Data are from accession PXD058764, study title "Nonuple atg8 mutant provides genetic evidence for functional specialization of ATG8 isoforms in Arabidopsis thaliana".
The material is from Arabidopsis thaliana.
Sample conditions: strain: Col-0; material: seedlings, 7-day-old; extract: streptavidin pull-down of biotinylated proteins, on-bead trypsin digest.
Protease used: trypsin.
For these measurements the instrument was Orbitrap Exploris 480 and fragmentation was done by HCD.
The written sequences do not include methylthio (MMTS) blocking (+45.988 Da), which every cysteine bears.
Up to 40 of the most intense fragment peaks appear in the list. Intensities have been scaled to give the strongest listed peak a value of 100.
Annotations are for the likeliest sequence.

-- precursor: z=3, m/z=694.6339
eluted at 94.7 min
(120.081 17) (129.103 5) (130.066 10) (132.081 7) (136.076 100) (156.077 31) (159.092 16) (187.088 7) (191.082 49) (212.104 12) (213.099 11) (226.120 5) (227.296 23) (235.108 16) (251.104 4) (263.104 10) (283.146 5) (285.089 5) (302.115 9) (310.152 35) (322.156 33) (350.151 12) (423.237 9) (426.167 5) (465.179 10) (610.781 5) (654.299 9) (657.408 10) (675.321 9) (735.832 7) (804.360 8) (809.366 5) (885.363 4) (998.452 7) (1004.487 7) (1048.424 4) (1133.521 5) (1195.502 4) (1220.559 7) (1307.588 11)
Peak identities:
- Imm-F, 120.081
- Imm-Y, 136.076
- y_1, 156.077
- Imm-W, 159.092
- y_2, 213.099
- int DF-CO, 235.108
- int YS, 251.104
- int DF, 263.104
- int WD, 302.115
- y_3, 310.152
- a_2, 322.156
- b_2, 350.151
- y_4, 423.237
- int DFY, 426.167
- b_3, 465.179
- y_11²⁺, 610.781
- y_12²⁺, 654.299
- y_6, 675.321
- y_13²⁺, 735.832
- y_7, 804.360
- y_14²⁺, 809.366
- y_9, 1004.487
- y_10, 1133.521
- y_11, 1220.559
- y_12, 1307.588
First choice: YWDFYSSESLEHDLPGH
Match confidence: 99%
Modified residues: none
Formula: C96H124N22O31
Precursor mass error: -0.2 ppm
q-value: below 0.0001
Cleavage: one end was not made by the enzyme
Residues the ladder does not order: Y1-W2, S9-L10, H12-D13